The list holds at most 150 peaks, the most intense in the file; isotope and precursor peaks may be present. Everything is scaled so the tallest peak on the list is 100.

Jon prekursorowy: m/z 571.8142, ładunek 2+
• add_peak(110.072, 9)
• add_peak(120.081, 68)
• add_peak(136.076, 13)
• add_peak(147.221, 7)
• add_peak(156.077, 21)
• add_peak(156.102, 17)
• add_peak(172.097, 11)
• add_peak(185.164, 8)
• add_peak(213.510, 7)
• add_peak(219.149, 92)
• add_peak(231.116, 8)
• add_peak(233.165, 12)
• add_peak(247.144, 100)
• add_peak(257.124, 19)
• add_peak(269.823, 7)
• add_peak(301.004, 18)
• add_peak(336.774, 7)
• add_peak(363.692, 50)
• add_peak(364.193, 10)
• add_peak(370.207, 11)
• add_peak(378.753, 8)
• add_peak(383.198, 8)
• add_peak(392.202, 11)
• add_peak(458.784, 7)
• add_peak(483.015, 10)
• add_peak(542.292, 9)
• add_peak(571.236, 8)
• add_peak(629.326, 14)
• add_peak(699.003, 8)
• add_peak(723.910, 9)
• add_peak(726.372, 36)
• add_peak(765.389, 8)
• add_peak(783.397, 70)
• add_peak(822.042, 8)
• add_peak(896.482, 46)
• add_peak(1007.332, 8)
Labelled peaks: 156.08 = y_1 +H, 257.12 = y_2 +T, 370.21 = y_3 +L, 542.29 = y_5 +TA, 629.33 = y_6 +S, 726.37 = y_7 +P, 363.69 = y_7^2+, 783.40 = y_8 +G, 392.20 = y_8^2+, 896.48 = y_9 +L, 247.14 = b_2 +VF, 765.39 = y_8-H2O, 383.20 = y_8-H2O^2+, 219.15 = a_2, 110.07 = Imm-H, 120.08 = Imm-F, 364.19 = y_7^2+ M+1
Plausible peptides:
- VFLGPSTALTH (confidence 0.99)
Formula: C53H83N13O15 | Calculated mass: 1141.6132 Da | Precursor mass error: +0.6 ppm | Intensity explained: 76% | Bonds covered: 8 of 10 | Observed mass: 1141.614 Da | Termini: one end was not made by the enzyme

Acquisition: The sample comes from Frankliniella sp. BIOUG14947-G11. Recorded for this sample: material: whole insect; extract: anti-lactyllysine immunoaffinity enrichment. Digestion: trypsin. Tandem mass spectra were obtained on Q Exactive HF by means of HCD fragmentation.